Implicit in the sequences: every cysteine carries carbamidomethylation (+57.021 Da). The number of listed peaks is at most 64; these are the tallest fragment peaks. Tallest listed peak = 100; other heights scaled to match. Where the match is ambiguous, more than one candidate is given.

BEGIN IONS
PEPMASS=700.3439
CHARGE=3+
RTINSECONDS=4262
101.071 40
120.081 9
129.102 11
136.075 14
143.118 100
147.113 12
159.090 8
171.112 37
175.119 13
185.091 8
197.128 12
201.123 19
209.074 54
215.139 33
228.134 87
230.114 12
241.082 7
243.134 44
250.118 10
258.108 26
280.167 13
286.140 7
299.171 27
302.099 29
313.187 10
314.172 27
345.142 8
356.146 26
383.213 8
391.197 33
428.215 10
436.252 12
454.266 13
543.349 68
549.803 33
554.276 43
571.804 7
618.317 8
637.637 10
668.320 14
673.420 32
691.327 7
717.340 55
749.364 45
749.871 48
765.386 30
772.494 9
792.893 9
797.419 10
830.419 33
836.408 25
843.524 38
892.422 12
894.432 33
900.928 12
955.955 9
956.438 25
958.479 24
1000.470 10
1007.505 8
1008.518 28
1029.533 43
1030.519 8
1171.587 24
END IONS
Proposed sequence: AVQESSPEELAQLYGNHAR (very high, 99%)
Modified residues: none | Precursor error: +0.9 ppm | Intensity explained: 47% | Cleavages seen: 13 of 18 | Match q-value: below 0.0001 | From protein: ATP-dependent DNA helicase (BSQ49_01095, A0A3S6QM28) | Protein positions: 408-426 | Species: Liquorilactobacillus hordei | Observed mass: 2098.010 Da | Stretches of unproven order: A1-V2, P7-E9, G15-N16, H17-A18
Fragment matches:
101.071	immonium Q
136.075	immonium Y
143.118	a2
171.112	b2
175.119	y1
299.171	b3
313.187	LAQ internal
314.172	ELA internal
345.142	QES internal
356.146	PEE internal
383.213	y3
428.215	b4
554.276	y5
571.804	y10 2+
668.320	PEELAQ internal
717.340	y6
749.364	y13 2+
749.871	y13 2+ 13C
792.893	y14 2+
830.419	y7
836.408	y15 2+
892.422	y16-NH3 2+
900.928	y16 2+
955.955	y17-H2O 2+
956.438	y17-NH3 2+
958.479	y8
1029.533	y9
Likely also present: INYLEFNQTQK (2+, m/z 699.36): y1 147.113, b2 228.134, b3 391.197, y5 618.317, y6 765.386, b7 894.432

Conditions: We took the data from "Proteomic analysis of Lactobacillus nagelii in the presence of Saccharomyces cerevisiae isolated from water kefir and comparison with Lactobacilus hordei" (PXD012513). Conditions of this sample: organism: Liquorilactobacillus hordei; strain: TMW 1.1822; material: whole culture cells; treatment: none (single culture); time: 10 hour; medium: water kefir medium. Protease: trypsin. Precursors were fragmented using HCD; instrument: Q Exactive HF.